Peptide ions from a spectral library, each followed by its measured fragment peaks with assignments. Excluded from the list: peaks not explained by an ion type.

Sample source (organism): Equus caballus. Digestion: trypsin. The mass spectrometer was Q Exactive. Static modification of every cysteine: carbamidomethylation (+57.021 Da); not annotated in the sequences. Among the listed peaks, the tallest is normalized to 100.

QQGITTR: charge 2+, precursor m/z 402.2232
112.087 : 46 = imm R-NH3
158.093 : 36 = y1-NH3
175.119 : 100 = y1
259.141 : 12 = y2-NH3
276.167 : 15 = y2
286.151 : 10 = a3
297.120 : 9 = b3-NH3
314.146 : 36 = b3
377.215 : 52 = y3
393.217 : 15 = prec-H2O++
427.230 : 10 = b4
490.299 : 47 = y4
500.283 : 17 = a5
510.267 : 8 = b5-H2O
528.277 : 15 = b5
601.331 : 13 = a6
611.317 : 10 = b6-H2O
629.325 : 9 = b6
Reliability: 0.85

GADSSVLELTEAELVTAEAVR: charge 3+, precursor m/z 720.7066
101.071 : 15 = a2
102.055 : 19 = imm E
129.066 : 11 = b2
173.092 : 9 = TA internal
173.129 : 7 = VT-CO internal
175.119 : 31 = y1
185.165 : 10 = VL-CO internal
201.087 : 23 = EA internal
201.123 : 6 = VT internal
213.160 : 12 = VL internal
215.139 : 16 = LT internal
225.123 : 6 = LE-H2O internal
231.098 : 9 = TE internal
243.134 : 17 = LE internal
244.093 : 16 = b3
257.161 : 8 = y2-NH3
274.187 : 7 = y2
302.135 : 12 = TEA internal
314.171 : 6 = AEL internal
345.225 : 23 = y3
474.267 : 24 = y4
499.212 : 6 = b6-H2O
545.303 : 39 = y5
646.352 : 100 = y6
745.420 : 50 = y7
759.353 : 6 = b8
858.503 : 25 = y8
987.543 : 15 = y9
1058.581 : 12 = y10
Reliability: 0.99